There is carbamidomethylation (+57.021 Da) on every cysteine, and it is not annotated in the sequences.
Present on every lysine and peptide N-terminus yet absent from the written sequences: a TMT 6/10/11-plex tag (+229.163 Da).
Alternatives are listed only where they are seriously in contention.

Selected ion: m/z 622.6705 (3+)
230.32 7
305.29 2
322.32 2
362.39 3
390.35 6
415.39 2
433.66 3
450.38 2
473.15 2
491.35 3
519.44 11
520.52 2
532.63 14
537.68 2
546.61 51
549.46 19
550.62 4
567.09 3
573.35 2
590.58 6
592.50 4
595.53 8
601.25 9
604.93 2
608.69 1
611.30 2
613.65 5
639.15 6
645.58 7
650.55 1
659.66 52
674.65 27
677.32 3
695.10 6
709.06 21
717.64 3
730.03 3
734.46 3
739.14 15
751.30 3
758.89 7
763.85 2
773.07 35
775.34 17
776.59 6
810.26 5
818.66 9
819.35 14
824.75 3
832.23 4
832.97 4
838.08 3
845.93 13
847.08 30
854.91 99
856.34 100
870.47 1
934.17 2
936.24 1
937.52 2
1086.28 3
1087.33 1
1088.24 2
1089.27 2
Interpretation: CEASGKPEVQFR
Confidence: 99%
Chemical formula: C75[13C]8H134N20[15N]2O24S
Precursor error: +1.4 ppm
Matched intensity: 42%
Cleavages seen: 9 of 11
Species: Homo sapiens
Measured neutral mass: 1864.990 Da
Stretches of unproven order: P7-E8, F11-R12
Identified fragments:
- 549.46: y4
- 775.34: y6
- 567.09: y7++
- 639.15: y9++
- 674.65: y10++
- 739.14: y11++
- 390.35: b1
- 519.44: b2
- 590.58: b3
- 677.32: b4
- 734.46: b5
- 546.61: b6++
- 659.66: b8++
- 709.06: b9++
- 773.07: b10++
- 305.29: y2-NH3
- 362.39: a1
- 491.35: a2
- 520.52: b2 isotope
- 550.62: y4 isotope

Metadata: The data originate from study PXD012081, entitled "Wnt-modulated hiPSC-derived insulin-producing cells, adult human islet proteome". Species: Homo sapiens. Sample conditions: run type: fraction series; material: hiPSC-derived pancreatic endocrine cells and adult pancreatic islets (mixed in TMT pool); extract: basic pH reversed-phase peptide fraction. Peptides were produced with trypsin as the protease. Data were collected with CID fragmentation on Orbitrap Fusion. The fragment scans are low resolution (about ±0.5 m/z).